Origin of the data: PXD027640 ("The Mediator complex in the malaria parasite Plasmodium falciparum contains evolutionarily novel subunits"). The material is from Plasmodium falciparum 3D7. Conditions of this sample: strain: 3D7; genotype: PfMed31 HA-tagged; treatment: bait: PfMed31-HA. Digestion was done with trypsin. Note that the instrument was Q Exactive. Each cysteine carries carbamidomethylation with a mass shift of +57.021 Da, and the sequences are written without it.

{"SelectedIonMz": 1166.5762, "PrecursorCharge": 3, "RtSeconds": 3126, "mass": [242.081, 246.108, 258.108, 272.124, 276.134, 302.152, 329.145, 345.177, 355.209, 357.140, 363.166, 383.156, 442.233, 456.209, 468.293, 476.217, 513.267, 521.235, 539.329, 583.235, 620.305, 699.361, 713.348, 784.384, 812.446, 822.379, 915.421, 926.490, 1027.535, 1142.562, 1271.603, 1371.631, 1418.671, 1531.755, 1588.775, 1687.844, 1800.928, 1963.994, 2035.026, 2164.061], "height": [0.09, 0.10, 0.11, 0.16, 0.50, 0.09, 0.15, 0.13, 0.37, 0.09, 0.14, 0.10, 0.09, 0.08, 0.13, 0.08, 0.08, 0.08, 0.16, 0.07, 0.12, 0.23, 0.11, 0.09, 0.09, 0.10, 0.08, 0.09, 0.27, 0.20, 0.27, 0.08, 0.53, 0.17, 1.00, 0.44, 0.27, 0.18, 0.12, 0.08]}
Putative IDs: {"FQSSAVMALQEAAEAYLVGLFEDTNLCAIHAK": "99%"}
Modifications: only the fixed ones
Precursor error: +1.7 ppm
Share of listed intensity explained: 86%
Bonds covered: 22 of 31
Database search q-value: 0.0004
What each peak is: 1588.775 [y14+] | 1418.671 [y12+] | 276.134 [b2+] | 1687.844 [y15+] | 355.209 [y3+] | 1800.928 [y16+] | 1027.535 [y9+] | 1271.603 [y11+] | 699.361 [y6+] | 1142.562 [y10+] | 1963.994 [y17+] | 1531.755 [y13+] | 272.124 [EAA internal] | 539.329 [y5+] | 329.145 [QEA internal] | 363.166 [b3+] | 345.177 [SSAV internal] | 468.293 [y4+] | 2035.026 [y18+] | 620.305 [b6+] | 258.108 [QE internal] | 246.108 [SSA internal] | 822.379 [b8+] | 926.490 [y8+] | 812.446 [y7+] | 302.152 [AVM internal] | 521.235 [b5+] | 2164.061 [y19+]